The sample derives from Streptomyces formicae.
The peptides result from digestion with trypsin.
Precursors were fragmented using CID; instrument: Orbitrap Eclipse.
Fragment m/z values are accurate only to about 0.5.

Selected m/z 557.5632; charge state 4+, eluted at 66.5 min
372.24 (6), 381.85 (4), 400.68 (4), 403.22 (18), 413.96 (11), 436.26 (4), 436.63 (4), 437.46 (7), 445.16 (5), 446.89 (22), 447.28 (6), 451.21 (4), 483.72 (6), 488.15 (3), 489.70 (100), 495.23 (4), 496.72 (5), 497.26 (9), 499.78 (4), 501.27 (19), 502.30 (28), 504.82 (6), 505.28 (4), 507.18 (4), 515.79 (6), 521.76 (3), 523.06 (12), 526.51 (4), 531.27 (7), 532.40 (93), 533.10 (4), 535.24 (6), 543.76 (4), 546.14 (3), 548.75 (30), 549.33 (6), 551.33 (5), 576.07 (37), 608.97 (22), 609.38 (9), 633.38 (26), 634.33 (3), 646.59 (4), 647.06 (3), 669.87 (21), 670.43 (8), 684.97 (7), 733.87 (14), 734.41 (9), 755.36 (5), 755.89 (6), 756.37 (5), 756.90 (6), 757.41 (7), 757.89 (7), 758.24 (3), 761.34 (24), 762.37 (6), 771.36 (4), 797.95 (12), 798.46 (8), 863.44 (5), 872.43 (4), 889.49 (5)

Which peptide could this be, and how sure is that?
  (tmtpro)-RREEPLGPVQQMVLDR, 99%

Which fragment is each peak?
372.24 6 unknown
381.85 4 unknown
400.68 4 unknown
403.22 18 y3
413.96 11 b8³⁺
436.26 4 unknown
436.63 4 unknown
437.46 7 unknown
445.16 5 unknown
446.89 22 unknown
447.28 6 unknown
451.21 4 unknown
483.72 6 unknown
488.15 3 unknown
489.70 100 b10³⁺
495.23 4 unknown
496.72 5 unknown
497.26 9 unknown
499.78 4 unknown
501.27 19 unknown
502.30 28 y4
504.82 6 unknown
505.28 4 unknown
507.18 4 unknown
515.79 6 unknown
521.76 3 unknown
523.06 12 unknown
526.51 4 unknown
531.27 7 unknown
532.40 93 b11³⁺
533.10 4 unknown
535.24 6 unknown
543.76 4 unknown
546.14 3 unknown
548.75 30 unknown
549.33 6 unknown
551.33 5 unknown
576.07 37 b12³⁺
608.97 22 unknown
609.38 9 b13³⁺
633.38 26 y5
634.33 3 y5 isotope
646.59 4 unknown
647.06 3 unknown
669.87 21 b9²⁺
670.43 8 unknown
684.97 7 unknown
733.87 14 b10²⁺
734.41 9 unknown
755.36 5 unknown
755.89 6 unknown
756.37 5 unknown
756.90 6 unknown
757.41 7 unknown
757.89 7 unknown
758.24 3 unknown
761.34 24 y6
762.37 6 y6 isotope
771.36 4 unknown
797.95 12 b11²⁺
798.46 8 unknown
863.44 5 unknown
872.43 4 unknown
889.49 5 y7

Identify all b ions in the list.
b8, b9, b10, b11, b12 and b13.

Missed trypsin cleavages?
2, namely after R1 and R2.

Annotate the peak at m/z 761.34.
m/z 761.34 is y6: the last 6 residues (QMVLDR), charge 1+.